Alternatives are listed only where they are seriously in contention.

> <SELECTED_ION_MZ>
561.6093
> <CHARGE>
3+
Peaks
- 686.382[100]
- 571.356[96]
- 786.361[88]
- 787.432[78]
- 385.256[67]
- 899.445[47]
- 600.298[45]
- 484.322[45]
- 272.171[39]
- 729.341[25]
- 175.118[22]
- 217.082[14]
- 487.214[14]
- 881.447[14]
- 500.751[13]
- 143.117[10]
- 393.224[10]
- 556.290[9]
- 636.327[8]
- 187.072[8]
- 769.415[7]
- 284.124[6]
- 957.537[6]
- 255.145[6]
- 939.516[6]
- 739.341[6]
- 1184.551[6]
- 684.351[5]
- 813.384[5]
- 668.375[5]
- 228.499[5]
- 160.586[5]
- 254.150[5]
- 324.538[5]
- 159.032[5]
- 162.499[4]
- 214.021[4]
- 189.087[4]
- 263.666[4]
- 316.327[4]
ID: EADRIDGIEQYAFR
Estimated probability: 90%
Runners-up: none
Modified residues: none
Theoretical neutral mass: 1681.8060 Da
Precursor mass error: +0.0 ppm
Explained intensity: 7%
Protein: T-complex protein 1 subunit epsilon (cct-5, P47209)
Stretches of unproven order: E1-I8, A12-F13
Assignments: y1 = 175.12, y3 = 393.22, y4 = 556.29, y5 = 684.35, b7-H2O = 739.34, y6 = 813.38

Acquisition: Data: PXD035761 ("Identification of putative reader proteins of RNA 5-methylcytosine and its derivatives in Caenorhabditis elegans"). The sample is from Caenorhabditis elegans. Experimental condition: material: whole worm lysate, RNA bait pulldown; time: gravid adult; medium: NGM plates with E. coli HB101. Proteolytic enzyme: trypsin. What were the spectra measured on? Q Exactive. Charge deconvolution was applied to those fragments whose charge was readable.